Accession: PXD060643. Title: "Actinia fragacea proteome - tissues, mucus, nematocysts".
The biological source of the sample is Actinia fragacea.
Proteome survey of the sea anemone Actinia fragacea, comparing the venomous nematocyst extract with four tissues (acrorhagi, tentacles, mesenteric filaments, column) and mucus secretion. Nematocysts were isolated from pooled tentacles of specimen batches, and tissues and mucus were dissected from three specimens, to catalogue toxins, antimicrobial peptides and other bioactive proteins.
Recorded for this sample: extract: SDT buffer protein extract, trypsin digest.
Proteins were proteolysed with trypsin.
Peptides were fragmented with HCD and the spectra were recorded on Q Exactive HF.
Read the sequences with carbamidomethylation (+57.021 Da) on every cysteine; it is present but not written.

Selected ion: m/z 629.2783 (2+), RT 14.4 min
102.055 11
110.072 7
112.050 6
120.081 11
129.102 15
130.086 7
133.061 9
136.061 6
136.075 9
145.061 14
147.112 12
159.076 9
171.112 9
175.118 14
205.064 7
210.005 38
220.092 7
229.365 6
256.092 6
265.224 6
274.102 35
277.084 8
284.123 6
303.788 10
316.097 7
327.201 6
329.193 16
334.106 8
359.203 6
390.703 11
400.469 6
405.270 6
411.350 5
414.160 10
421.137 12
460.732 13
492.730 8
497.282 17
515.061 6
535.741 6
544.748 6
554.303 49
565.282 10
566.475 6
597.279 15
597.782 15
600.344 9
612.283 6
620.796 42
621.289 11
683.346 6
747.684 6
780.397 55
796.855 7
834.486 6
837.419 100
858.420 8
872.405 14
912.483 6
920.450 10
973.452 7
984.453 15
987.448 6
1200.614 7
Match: SGEM[+15.9949]GPEGPAGPR
Assignment confidence: secure
Modified residues: oxidation on M4
Formula: C50H80N16O20S
Precursor mass error: -2.8 ppm
Matched intensity: 56%
Bond coverage: 9 of 12
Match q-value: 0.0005
Protein match: Collagen alpha-1(I) chain-like (LOC116294868, A0A6P8I0K1)
Protein positions: 702-714
Measured neutral mass: 1256.542 Da
Residues whose order the peaks leave open: S1-G2, P9-A10, G11-P12
Assigned peaks: 102.06 (imm(E)) | 145.06 (b2) | 175.12 (y1) | 205.06 (int M[+15.9949]G) | 256.09 (b3-H2O) | 274.10 (b3) | 277.08 (int EM[+15.9949]) | 284.12 (int GPE) | 316.10 (int GEM[+15.9949]-H2O) | 329.19 (y3) | 334.11 (int GEM[+15.9949]) | 390.70 (y8^2) | 414.16 (b5-CH4SO) | 421.14 (b4) | 460.73 (y10-CH4SO^2) | 492.73 (y10^2) | 497.28 (y5) | 554.30 (y6) | 597.28 (prec-CH4SO^2) | 597.78 (prec-CH4SO^2 M+1) | 683.35 (y7) | 780.40 (y8) | 837.42 (y9) | 920.45 (y10-CH4SO) | 984.45 (y10)